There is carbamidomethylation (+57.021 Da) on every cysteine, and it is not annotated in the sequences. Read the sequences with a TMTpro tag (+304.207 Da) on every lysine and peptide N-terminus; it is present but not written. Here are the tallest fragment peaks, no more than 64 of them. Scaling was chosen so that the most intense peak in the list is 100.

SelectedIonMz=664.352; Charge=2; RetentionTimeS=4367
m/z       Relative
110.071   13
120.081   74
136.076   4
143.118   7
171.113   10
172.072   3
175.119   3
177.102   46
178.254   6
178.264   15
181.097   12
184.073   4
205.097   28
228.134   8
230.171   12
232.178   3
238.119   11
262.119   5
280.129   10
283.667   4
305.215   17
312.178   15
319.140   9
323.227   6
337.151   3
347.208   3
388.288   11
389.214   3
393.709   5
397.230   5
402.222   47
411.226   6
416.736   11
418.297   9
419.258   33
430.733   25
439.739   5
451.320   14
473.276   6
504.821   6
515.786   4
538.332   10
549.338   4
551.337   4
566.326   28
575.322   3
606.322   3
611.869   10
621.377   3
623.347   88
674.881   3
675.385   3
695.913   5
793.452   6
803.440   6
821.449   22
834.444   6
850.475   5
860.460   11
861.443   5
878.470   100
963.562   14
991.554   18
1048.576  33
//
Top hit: NFGPTGIGFGG [confident, 99%]
Molecular formula: C55[13C]7H91N13[15N]2O17
Calculated monoisotopic mass: 1326.6893 Da
Explained intensity: 66%
Bond coverage: 7 of 10
Source protein: Cysteine and glycine-rich protein 3 (Csrp3, P50462)
Protein positions: 175-185
Organism: Mus musculus
Neutral mass: 1326.689 Da
Peptide ends: one end was not made by the enzyme
Fragment matches:
Imm-F	120.081
internal GI-CO	143.118
internal GI	171.113
internal FG-CO	177.102
internal FG	205.097
internal GIG	228.134
y3-H2O	262.119
y3	280.129
whole tag	305.215
y4-H2O	319.140
y4	337.151
b1	419.258
a2	538.332
b2	566.326
b3-NH3	606.322
b3	623.347
a5	793.452
b5-H2O	803.440
b5	821.449
a6	850.475
b6-H2O	860.460
b6-NH3	861.443
b6	878.470
a7	963.562
b7	991.554
b8	1048.576

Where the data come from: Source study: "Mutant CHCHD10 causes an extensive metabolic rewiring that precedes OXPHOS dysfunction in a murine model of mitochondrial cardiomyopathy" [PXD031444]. The origin of the sample is Mus musculus. Peptides were produced with trypsin as the protease. MS instrument: Orbitrap Fusion Lumos | fragmentation: HCD.